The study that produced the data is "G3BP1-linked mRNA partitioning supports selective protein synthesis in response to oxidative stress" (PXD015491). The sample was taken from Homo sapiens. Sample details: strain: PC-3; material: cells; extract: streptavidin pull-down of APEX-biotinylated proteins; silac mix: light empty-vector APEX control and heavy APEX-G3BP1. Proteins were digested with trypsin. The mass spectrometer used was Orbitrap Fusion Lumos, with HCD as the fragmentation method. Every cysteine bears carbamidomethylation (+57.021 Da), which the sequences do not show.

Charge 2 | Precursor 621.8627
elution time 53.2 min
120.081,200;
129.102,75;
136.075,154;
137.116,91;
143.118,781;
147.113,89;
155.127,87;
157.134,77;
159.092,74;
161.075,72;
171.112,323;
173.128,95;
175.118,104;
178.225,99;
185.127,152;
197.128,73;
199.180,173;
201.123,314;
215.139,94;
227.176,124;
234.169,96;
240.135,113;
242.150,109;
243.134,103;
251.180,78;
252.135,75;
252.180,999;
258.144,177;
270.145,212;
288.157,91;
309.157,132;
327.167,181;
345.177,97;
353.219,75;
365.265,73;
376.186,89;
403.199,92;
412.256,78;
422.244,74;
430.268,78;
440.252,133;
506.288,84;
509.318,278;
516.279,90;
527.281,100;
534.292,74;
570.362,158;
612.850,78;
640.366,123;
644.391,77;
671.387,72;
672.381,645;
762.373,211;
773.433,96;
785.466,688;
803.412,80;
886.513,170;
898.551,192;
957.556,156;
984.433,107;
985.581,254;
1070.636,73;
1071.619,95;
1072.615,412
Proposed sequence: GLSSLLYGSIPK[Label:13C(6)15N(2)]
Confidence: 99%
Elemental formula: C51[13C]6H95N11[15N]2O17
Calculated mass: 1241.7111 Da
Precursor mass error: -0.2 ppm
Explained intensity: 63%
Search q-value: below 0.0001
Species: Homo sapiens
Precursor neutral mass: 1241.711 Da
Order not shown by the fragments: G1-L2, G8-S9
Peak assignments:
* 136.075 = imm. Y
* 137.116 = y1-H2O
* 143.118 = a2
* 155.127 = y1
* 171.112 = b2
* 173.128 = int(LS-CO)
* 199.180 = int(LL-CO)
* 201.123 = int(LS)
* 227.176 = int(LL)
* 234.169 = y2-H2O
* 240.135 = b3-H2O
* 252.180 = y2
* 258.144 = b3
* 270.145 = int(LSS-H2O)
* 288.157 = int(LSS)
* 327.167 = b4-H2O
* 345.177 = b4
* 365.265 = y3
* 440.252 = b5-H2O
* 509.318 = y5
* 672.381 = y6
* 785.466 = y7
* 898.551 = y8
* 985.581 = y9
* 1072.615 = y10